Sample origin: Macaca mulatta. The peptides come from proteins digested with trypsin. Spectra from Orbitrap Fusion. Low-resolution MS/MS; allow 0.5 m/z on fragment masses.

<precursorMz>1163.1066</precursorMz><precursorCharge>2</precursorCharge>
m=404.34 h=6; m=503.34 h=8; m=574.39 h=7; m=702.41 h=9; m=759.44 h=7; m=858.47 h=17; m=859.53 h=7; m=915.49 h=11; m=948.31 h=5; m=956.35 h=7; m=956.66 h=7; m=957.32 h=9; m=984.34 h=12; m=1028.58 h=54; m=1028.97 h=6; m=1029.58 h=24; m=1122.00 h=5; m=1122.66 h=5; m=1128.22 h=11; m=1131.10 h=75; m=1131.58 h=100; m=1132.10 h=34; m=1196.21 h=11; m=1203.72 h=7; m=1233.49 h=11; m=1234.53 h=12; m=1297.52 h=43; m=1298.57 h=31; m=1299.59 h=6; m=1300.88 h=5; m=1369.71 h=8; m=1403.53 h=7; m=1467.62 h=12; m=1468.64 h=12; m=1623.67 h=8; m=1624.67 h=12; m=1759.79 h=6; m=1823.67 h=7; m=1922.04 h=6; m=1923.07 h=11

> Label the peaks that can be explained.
{"956.35": "y8", "1297.52": "y11 +PED", "1467.62": "y13 +GI", "1623.67": "y15 +GV", "1922.04": "y18 +VAQ", "404.34": "b1 +[+304.2071]-V", "503.34": "b2 +V", "574.39": "b3 +A", "702.41": "b4 +Q", "759.44": "b5 +G", "858.47": "b6 +V", "915.49": "b7 +G", "1028.58": "b8 +I", "1369.71": "b11 +PED", "859.53": "b6 isotope", "1298.57": "y11 isotope", "1468.64": "y13 isotope"}

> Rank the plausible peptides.
[+304.2071]-VVAQGVGIPEDSIFTM[+15.9949]ADR (near certain)

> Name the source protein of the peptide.
Protein AMBP (AMBP, A0A5F8A822), residues 167 to 185 (shared; other genes: 1).

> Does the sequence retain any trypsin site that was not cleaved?
Zero.

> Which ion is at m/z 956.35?
At m/z 956.35: y8, corresponding to the last 8 residues (SIFTMADR), charge 1+.